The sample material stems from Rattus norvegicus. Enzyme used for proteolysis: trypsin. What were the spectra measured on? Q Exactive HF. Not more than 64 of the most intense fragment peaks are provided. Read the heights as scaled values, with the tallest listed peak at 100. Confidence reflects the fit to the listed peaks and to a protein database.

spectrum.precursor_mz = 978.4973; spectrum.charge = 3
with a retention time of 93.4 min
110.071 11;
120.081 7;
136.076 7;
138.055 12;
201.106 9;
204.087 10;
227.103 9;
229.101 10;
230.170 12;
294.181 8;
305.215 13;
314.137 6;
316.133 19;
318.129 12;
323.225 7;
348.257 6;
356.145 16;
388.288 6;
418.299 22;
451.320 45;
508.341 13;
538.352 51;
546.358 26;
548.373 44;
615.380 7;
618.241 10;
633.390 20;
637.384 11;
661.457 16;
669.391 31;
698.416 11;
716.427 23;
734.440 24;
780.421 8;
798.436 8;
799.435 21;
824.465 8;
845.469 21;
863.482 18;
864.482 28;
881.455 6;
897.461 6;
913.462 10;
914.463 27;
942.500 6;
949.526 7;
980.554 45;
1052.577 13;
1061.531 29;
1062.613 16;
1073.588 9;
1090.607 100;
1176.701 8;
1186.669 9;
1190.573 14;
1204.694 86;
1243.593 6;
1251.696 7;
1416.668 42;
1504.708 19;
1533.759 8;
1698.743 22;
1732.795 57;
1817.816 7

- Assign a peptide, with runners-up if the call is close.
    [TMTpro]-LQSTENLLPMSPEEFDEMSK[TMTpro] 99%

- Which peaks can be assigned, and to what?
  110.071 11 unassigned;
120.081 7 imm F;
136.076 7 unassigned;
138.055 12 unassigned;
201.106 9 unassigned;
204.087 10 unassigned;
227.103 9 unassigned;
229.101 10 unassigned;
230.170 12 unassigned;
294.181 8 unassigned;
305.215 13 tag ion;
314.137 6 int(SPE);
316.133 19 int(PMS);
318.129 12 int(STE);
323.225 7 unassigned;
348.257 6 unassigned;
356.145 16 int(PEE);
388.288 6 unassigned;
418.299 22 b1;
451.320 45 y1;
508.341 13 unassigned;
538.352 51 y2;
546.358 26 b2;
548.373 44 unassigned;
615.380 7 b3-H2O;
618.241 10 int(PEEFD);
633.390 20 b3;
637.384 11 unassigned;
661.457 16 unassigned;
669.391 31 y3;
698.416 11 unassigned;
716.427 23 b4-H2O;
734.440 24 b4;
780.421 8 y4-H2O;
798.436 8 y4;
799.435 21 unassigned;
824.465 8 unassigned;
845.469 21 b5-H2O;
863.482 18 b5;
864.482 28 unassigned;
881.455 6 unassigned;
897.461 6 unassigned;
913.462 10 y5;
914.463 27 unassigned;
942.500 6 unassigned;
949.526 7 unassigned;
980.554 45 unassigned;
1052.577 13 unassigned;
1061.531 29 unassigned;
1062.613 16 a7;
1073.588 9 b7-NH3;
1090.607 100 b7;
1176.701 8 unassigned;
1186.669 9 b8-NH3;
1190.573 14 unassigned;
1204.694 86 unassigned;
1243.593 6 unassigned;
1251.696 7 unassigned;
1416.668 42 unassigned;
1504.708 19 unassigned;
1533.759 8 unassigned;
1698.743 22 unassigned;
1732.795 57 unassigned;
1817.816 7 unassigned